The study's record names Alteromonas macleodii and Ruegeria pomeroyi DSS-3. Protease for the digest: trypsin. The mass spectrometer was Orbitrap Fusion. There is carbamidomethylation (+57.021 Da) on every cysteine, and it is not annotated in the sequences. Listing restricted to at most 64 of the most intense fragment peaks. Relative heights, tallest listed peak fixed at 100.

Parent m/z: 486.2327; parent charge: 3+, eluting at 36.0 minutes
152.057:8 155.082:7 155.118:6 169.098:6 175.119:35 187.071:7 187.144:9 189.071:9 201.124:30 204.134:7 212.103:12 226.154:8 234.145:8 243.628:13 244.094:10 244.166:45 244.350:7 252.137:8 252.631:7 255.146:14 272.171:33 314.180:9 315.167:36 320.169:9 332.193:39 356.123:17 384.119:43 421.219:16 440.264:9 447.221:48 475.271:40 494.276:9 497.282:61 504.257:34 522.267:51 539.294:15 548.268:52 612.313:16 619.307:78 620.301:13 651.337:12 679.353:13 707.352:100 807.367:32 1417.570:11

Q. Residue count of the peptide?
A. A total of 13 residues.

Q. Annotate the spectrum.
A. int GM 189.071, y2 204.134, int DQ 244.094, b4-H2O++ 252.631, y3-H2O 314.180, y3-NH3 315.167, b2 320.169, y3 332.193, b3 421.219, y4 447.221, a4 494.276, b4-H2O 504.257, b4 522.267, y5 548.268, y6 619.307, a6 679.353, b6 707.352, y8 807.367

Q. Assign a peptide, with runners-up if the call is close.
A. RYTTQGMATDQGK
Conf.: 99%